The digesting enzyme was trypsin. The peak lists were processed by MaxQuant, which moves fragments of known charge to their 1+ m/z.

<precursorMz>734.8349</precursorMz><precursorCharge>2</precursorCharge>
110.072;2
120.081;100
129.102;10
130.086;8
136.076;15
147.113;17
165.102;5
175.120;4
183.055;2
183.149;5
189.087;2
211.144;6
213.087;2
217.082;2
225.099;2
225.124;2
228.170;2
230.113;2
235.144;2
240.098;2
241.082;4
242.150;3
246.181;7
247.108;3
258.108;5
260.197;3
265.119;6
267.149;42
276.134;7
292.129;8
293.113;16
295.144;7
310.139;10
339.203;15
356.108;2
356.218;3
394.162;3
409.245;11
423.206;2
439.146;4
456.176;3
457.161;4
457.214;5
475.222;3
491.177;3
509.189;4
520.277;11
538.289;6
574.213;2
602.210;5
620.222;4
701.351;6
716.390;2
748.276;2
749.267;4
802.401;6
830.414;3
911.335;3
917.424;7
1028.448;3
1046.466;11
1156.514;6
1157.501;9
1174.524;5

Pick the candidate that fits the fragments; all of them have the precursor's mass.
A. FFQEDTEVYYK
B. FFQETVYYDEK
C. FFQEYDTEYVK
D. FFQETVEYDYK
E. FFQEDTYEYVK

The answer is E. Number of matched b and y ions: 8 for A, 6 for B, 9 for C, 6 for D and 11 for E.

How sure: 0.99
Assignments: 120.081 -> imm(F), 129.102 -> y1-H2O, 130.086 -> y1-NH3, 136.076 -> imm(Y), 147.113 -> y1, 189.087 -> int(DT-CO), 217.082 -> int(DT), 228.170 -> y2-H2O, 230.113 -> int(QE-CO), 240.098 -> int(QE-H2O), 246.181 -> y2, 247.108 -> int(TY-H2O), 258.108 -> int(QE), 265.119 -> int(TY), 267.149 -> a2, 276.134 -> int(FQ), 293.113 -> int(YE), 295.144 -> b2, 394.162 -> int(TYE), 409.245 -> y3, 423.206 -> b3, 456.176 -> int(YEY), 509.189 -> int(EDTY), 520.277 -> y4-H2O, 538.289 -> y4, 701.351 -> y5, 802.401 -> y6, 917.424 -> y7, 1046.466 -> y8, 1156.514 -> y9-H2O, 1157.501 -> y9-NH3, 1174.524 -> y9